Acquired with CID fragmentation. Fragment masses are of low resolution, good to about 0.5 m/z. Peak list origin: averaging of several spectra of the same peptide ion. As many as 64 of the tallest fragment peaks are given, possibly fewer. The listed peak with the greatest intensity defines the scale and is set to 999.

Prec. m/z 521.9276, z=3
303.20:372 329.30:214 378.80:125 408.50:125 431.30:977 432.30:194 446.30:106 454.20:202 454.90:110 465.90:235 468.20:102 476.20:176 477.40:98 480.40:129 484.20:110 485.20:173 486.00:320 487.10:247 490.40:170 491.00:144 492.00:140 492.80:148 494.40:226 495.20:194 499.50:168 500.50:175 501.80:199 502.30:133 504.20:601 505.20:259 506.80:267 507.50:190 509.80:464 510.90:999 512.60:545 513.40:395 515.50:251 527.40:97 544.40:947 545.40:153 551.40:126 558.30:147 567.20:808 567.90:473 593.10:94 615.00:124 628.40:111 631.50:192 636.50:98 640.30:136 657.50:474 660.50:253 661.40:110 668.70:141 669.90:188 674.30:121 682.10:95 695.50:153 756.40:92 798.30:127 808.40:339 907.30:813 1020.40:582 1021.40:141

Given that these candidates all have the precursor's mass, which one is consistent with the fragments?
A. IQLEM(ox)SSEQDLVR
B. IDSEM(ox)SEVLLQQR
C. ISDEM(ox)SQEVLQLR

Final answer: B, IDSEM(ox)SEVLLQQR. b and y ion matches: 4 for A, 12 for B and 4 for C.

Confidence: 99%
Assignments:
303.20: y(2)
329.30: y(5)^2+
378.80: y(6)^2+
431.30: y(3)
432.30: y(3) isotope
454.20: b(8)^2+
510.90: b(9)^2+
544.40: y(4)
545.40: y(4) isotope
567.20: b(10)^2+
631.50: b(11)^2+
657.50: y(5)
668.70: y(11)^2+
695.50: b(12)^2+
808.40: b(7)
907.30: b(8)
1020.40: b(9)
1021.40: b(9) isotope